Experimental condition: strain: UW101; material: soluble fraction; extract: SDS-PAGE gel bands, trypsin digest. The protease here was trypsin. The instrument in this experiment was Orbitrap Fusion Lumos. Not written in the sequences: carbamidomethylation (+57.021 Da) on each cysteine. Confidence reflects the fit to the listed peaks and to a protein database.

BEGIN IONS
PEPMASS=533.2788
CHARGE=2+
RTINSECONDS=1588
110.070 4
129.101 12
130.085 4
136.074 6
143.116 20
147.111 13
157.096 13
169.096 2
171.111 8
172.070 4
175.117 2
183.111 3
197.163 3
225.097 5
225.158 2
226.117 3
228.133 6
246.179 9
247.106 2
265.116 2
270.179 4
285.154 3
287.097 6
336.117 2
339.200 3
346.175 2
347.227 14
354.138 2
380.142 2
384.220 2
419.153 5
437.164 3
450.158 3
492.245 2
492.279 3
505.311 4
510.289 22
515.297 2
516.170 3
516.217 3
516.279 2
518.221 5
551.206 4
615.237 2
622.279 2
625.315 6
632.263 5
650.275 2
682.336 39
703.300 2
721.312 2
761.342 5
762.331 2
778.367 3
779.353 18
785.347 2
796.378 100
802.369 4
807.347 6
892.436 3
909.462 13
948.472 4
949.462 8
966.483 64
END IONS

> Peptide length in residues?
Residues: 10.

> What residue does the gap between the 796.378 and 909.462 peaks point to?
The distance between the peaks is 113.084, which fits the residue mass of leucine or isoleucine (L/I), 113.084.

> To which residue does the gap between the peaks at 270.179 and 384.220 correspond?
gap=114.041; residue=asparagine (N); residue mass=114.043

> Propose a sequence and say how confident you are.
VGINGDYTVK
Probability correct: 0.99

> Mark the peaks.
y7 (796.378), y9 (966.483), y6 (682.336), y4 (510.289), internal-GI-CO (143.116), y7-NH3 (779.353), y3 (347.227), y8 (909.462), b2 (157.096), y1 (147.111), a2 (129.101), y2 (246.179), y9-NH3 (949.462), internal-GI (171.111), internal-IN (228.133), Imm-Y (136.074), internal-NGD (287.097), y5 (625.315), y1-NH3 (130.085), b3 (270.179), y9-H2O (948.472), internal-NG (172.070), b8-H2O (802.369), internal-NGDY (450.158), y8-NH3 (892.436), internal-GIN (285.154), y7-H2O (778.367), internal-GDYT (437.164), y4-H2O (492.279), internal-YT-H2O (247.106), internal-YT (265.116), b4 (384.220), internal-DYT (380.142), internal-GDY (336.117)

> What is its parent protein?
Type III restriction enzyme, res subunit (Fjoh_2849, A5FG06), residues 213 to 222.

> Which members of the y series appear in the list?
y1, y2, y3, y4, y5, y6, y7, y8 and y9.

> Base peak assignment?
That peak, m/z 796.378, is y7: the last 7 residues (NGDYTVK), charge 1+.